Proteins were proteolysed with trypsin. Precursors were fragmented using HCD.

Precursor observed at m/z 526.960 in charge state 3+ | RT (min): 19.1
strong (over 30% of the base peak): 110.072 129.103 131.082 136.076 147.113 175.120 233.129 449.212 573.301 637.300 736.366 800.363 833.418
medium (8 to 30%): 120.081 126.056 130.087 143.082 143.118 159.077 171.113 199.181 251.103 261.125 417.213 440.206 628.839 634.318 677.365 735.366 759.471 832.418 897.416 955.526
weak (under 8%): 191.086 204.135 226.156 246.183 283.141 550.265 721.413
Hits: {"KPPPGFPHTSVTSVK": 0.99}
Molecular formula: C73H115N19O20
Calculated mass: 1577.8566 Da
Share of listed intensity explained: 24%
Observed mass: 1577.858 Da
Order not shown by the fragments: K1-P2, P4-F6, H8-S13
Labelled peaks: 147.113: y1 +K, 246.183: y2 +V, 955.526: y9, 628.839: y12²⁺ +PGF, 677.365: y13²⁺ +P, 226.156: b2 +KP, 721.413: b7, 129.103: y1-H2O, 130.087: y1-NH3, 110.072: immonium H, 120.081: immonium F